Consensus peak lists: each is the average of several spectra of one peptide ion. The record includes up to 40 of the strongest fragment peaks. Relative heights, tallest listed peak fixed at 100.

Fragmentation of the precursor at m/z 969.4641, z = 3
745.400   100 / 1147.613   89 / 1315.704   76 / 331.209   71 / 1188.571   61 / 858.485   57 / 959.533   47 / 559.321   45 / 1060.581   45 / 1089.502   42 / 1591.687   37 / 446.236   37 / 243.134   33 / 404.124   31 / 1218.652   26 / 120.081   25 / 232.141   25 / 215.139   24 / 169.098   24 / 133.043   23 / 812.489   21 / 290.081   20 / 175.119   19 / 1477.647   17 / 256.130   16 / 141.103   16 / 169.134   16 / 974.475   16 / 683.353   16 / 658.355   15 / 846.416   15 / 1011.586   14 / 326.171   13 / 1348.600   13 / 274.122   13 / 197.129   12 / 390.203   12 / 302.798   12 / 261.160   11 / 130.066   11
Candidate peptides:
  LEFVGHYQDVC[+57.0215]ENPASTTLWLDVGR (secure)
Chemical formula: C129H192N34O41S; Calculated monoisotopic mass: 2905.3705 Da; Bonds covered: 21 of 24
Fragment assignments: 745.400 y6+; 1147.613 y10+; 1315.704 y12+; 331.209 y3+; 1188.571 b10+; 858.485 y7+; 959.533 y8+; 559.321 y5+; 1060.581 y9+; 1089.502 b9+; 1591.687 b13+; 446.236 y4+; 243.134 b2+; 404.124 int C[+57.0215]EN; 1218.652 y11+; 120.081 F immonium; 232.141 y2+; 215.139 a2+; 169.098 int PA; 133.043 C(cam) immonium; 290.081 int C[+57.0215]E; 175.119 y1+; 1477.647 b12+; 256.130 int PAS; 141.103 int PA-CO; 974.475 b8+; 683.353 b6+; 658.355 y12++; 846.416 b7+; 1348.600 b11+; 390.203 b3+

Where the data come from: This sample is of Escherichia coli origin. The fragmentation method was HCD.